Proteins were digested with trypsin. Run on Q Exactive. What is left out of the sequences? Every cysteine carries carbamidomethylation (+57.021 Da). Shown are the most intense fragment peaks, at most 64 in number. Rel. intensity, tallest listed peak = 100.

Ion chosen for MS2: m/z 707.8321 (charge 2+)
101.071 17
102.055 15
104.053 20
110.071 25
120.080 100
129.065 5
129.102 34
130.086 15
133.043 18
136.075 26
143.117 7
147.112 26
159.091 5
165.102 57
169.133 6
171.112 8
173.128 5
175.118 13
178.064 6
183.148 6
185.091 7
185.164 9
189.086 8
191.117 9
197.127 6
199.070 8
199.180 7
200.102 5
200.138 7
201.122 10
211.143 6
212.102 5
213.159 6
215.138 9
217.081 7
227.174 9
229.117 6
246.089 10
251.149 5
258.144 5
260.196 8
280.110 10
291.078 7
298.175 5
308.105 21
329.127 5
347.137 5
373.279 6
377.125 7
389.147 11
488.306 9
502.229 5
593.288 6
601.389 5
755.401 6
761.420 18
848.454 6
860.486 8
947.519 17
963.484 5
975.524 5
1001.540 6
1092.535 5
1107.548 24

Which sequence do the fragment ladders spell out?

The precursor m/z of 707.8321 at charge 2+ translates to a neutral mass of 1413.650 Da.

y ladder (C-terminus first), start = water + proton (19.018):
y1 147.112: +128.094 = K
y2 260.196: +113.084 = L/I
y3 373.279: +113.083 = L/I
y4 488.306: +115.027 = D
y5 601.389: +113.083 = L/I
y6 761.420: +160.031 = C(+57.02)
y7 860.486: +99.066 = V
y8 947.519: +87.033 = S
y9 1107.548: +160.029 = C(+57.02)
Gap between the last y ion and the whole peptide (MH+): 307.11 = a gap that could be C(+57.02) + F

Together the steps give <307.11>CSVCLDLLK, with each open stretch written as its mass. I and L are not distinguished.

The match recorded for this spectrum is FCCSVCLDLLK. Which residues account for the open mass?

FC[Carbamidomethyl] weighs 307.099, for the gap of 307.11.
Its calculated mass is 1413.645 Da, and the precursor gives 1413.650.

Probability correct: 99%
Peak labels:
Imm-F: 120.080
y1-H2O: 129.102
y1-NH3: 130.086
Imm-C(cam): 133.043
y1: 147.112
y2: 260.196
a2: 280.110
b2: 308.105
int CSV-H2O: 329.127
int CSV: 347.137
y3: 373.279
int CLD: 389.147
y4: 488.306
int CLDL: 502.229
y5: 601.389
y6: 761.420
y7: 860.486
y8: 947.519
y9: 1107.548